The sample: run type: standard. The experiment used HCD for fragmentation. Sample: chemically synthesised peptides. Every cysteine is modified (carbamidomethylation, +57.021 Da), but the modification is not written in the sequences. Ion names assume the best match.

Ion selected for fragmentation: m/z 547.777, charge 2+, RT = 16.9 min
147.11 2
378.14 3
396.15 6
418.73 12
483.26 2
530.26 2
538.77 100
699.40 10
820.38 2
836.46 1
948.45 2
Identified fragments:
m/z 147.11: y(1)
m/z 699.40: y(6)
m/z 836.46: y(7)
m/z 418.73: y(7) 2+
m/z 483.26: y(8) 2+
m/z 396.15: b(3)
m/z 820.38: b(7)
m/z 948.45: b(8)
m/z 378.14: b(3)-H2O
m/z 538.77: p-H2O 2+
Peptide: EEHPDLVQK
Chance of being right: 99%
Intensity explained: 99%
Residues the ladder does not order: P4-V7